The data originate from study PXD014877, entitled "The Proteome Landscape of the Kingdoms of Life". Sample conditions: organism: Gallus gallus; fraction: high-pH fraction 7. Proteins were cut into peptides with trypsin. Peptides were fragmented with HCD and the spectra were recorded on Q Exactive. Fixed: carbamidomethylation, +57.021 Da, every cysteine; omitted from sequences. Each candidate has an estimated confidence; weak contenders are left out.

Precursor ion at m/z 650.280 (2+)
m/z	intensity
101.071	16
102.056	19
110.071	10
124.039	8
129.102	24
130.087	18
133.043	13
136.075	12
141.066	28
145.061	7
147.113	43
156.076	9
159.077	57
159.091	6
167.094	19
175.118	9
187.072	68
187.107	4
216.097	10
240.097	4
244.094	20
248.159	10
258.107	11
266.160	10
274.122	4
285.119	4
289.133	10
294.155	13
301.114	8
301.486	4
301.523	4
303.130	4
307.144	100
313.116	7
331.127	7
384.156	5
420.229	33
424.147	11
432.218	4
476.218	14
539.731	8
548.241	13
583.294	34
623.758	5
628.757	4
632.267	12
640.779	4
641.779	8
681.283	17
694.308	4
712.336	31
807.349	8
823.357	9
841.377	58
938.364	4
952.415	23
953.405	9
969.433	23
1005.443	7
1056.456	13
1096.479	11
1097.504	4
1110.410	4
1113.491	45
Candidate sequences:
* GEGSQEEYICK (99%)
Modifications: only the fixed ones | Elemental formula: C53H82N14O22S | Calculated mass: 1298.5449 Da | Share of listed intensity explained: 73% | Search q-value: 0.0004 | Observed mass: 1298.545 Da | Order not fixed by the main ion series: G1-E2
Annotation:
| m/z | ion |
|---|---|
| 307.144 | y2 |
| 187.072 | b2 |
| 841.377 | y6 |
| 159.077 | a2 |
| 1113.491 | y9 |
| 147.113 | y1 |
| 583.294 | y4 |
| 420.229 | y3 |
| 712.336 | y5 |
| 129.102 | y1-H2O |
| 952.415 | y7-NH3 |
| 969.433 | y7 |
| 244.094 | b3 |
| 102.056 | imm. E |
| 130.087 | y1-NH3 |
| 101.071 | imm. Q |
| 476.218 | y7-H2O 2+ |
| 1056.456 | y8 |
| 548.241 | y9-H2O 2+ |
| 133.043 | imm. C(cam) |
| 136.075 | imm. Y |
| 258.107 | int QE |
| 289.133 | y2-H2O |
| 216.097 | a3 |
| 823.357 | y6-H2O |
| 145.061 | int GS |
| 331.127 | b4 |
| 313.116 | b4-H2O |
| 240.097 | int QE-H2O |
| 303.130 | a4 |
| 274.122 | int IC |